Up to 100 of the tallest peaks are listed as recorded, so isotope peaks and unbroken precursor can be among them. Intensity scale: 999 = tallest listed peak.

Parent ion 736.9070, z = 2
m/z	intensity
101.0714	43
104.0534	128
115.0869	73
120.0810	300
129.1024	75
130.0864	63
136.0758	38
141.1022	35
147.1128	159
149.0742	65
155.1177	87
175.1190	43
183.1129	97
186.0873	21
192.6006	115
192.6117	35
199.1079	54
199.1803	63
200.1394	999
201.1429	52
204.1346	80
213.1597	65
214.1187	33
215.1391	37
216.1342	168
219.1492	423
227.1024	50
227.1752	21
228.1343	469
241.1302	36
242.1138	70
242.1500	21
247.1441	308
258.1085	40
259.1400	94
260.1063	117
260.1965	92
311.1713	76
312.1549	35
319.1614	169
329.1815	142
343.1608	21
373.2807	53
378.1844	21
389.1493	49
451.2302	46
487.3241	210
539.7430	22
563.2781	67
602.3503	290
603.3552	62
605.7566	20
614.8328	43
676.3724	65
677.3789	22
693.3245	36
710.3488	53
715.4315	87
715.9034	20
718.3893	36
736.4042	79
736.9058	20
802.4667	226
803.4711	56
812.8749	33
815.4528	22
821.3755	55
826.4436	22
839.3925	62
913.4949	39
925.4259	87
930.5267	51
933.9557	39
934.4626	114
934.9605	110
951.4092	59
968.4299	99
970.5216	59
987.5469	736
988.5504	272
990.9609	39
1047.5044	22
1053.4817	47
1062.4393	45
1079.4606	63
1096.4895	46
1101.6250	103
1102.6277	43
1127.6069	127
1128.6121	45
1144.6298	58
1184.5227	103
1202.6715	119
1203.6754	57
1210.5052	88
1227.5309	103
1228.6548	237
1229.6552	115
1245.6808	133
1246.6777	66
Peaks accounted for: y1 = 147.11, y2 = 260.20, y3 = 373.28, y4 = 487.32, y5 = 602.35, y6 = 715.43, y7 = 802.47, y8 = 930.53, y9 = 987.55, y10 = 1144.63, y11 = 1245.68, b2 = 228.13, b3 = 329.18, y1-18 = 129.10, y1-17 = 130.09, y8-17 = 913.49, y9-17 = 970.52, y10-17 = 1127.61, y11-17 = 1228.65, y11-17(2+) = 614.83, b3-18 = 311.17, b3-17 = 312.15, a2 = 200.14, precursor(2+) = 736.91, internal-GQ = 186.09, internal-LI-28 = 199.18, internal-IT = 215.14, internal-LI = 227.18, internal-TR[Deamidated]-18 = 241.13, internal-TR[Deamidated] = 259.14, internal-LDN = 343.16, Imm-Q = 101.07, a2 iso1 = 201.14, y5 iso1 = 603.36, y7 iso1 = 803.47, y9 iso1 = 988.55, y10-17 iso1 = 1128.61, y11-17 iso1 = 1229.66, y11 iso1 = 1246.68
Candidate peptides: {"NITR[Deamidated]GQSLDNLIK": "99%"}
Elemental formula: C62H109N19O22
Calculated mass: 1471.7995 Da
Matched intensity: 54%
Bond coverage: 11 of 12
From protein: Sciellin (SCEL, O95171)
Position in protein: 383-395
Organism: Homo sapiens
Order not fixed by the main ion series: N1-I2

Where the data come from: Biological source: Homo sapiens. Sample conditions: material: saliva; clinical group: healthy; fraction: 2. Proteolytic enzyme: trypsin. Fragmentation | HCD.